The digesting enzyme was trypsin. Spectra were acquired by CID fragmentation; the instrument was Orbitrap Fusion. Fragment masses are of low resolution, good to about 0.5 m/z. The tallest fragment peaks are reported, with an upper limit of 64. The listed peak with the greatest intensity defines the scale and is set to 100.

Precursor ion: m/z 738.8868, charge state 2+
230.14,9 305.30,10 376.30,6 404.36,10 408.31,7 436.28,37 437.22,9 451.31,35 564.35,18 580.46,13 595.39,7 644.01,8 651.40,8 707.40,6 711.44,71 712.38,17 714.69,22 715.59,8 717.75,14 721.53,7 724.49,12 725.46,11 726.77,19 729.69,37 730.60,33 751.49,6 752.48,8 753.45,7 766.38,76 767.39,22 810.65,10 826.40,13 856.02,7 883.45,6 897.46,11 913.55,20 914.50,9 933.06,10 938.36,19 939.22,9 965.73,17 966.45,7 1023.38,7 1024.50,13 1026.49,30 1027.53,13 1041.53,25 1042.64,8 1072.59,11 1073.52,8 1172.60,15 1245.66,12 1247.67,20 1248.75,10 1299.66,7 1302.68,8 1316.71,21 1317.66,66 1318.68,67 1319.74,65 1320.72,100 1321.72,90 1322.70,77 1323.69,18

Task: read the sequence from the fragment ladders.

Precursor: m/z 738.8868; charge: 2+; neutral mass: 1475.759 Da.

y ladder from the C-terminus, baseline water + proton = 19.018:
y1 451.31: +432.29 = K(+304.21)
y2 580.46: +129.15 = E
y3 711.44: +130.98 = M
y4 826.40: +114.96 = D
y5 913.55: +87.15 = S
y6 1041.53: +127.98 = Q
From the final y ion to the whole peptide (MH+): 435.24 = M with the terminal +304.21

We read the b series from the N-terminus, starting from a proton (1.007):
b1 436.28: +435.27 = M with the terminal +304.21
b2 564.35: +128.07 = Q
b3 651.40: +87.05 = S
b4 766.38: +114.98 = D
b5 897.46: +131.08 = M
b6 1026.49: +129.03 = E
The gap from the last b ion to the whole peptide (MH+, less water) is 432.27, which corresponds to K(+304.21)

Match: (+304.21)-MQSDMEK(+304.21), calculated mass 1475.761 Da.

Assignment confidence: 0.99
Identified fragments: 408.31 (a1), 436.28 (b1), 437.22 (b1 13C), 451.31 (y1), 564.35 (b2), 580.46 (y2), 651.40 (b3), 711.44 (y3), 712.38 (y3 13C), 729.69 (parent-H2O^2+), 766.38 (b4), 767.39 (b4 13C), 826.40 (y4), 897.46 (b5), 913.55 (y5), 914.50 (y5 13C), 1024.50 (y6-NH3), 1026.49 (b6), 1027.53 (b6 13C), 1041.53 (y6), 1042.64 (y6 13C)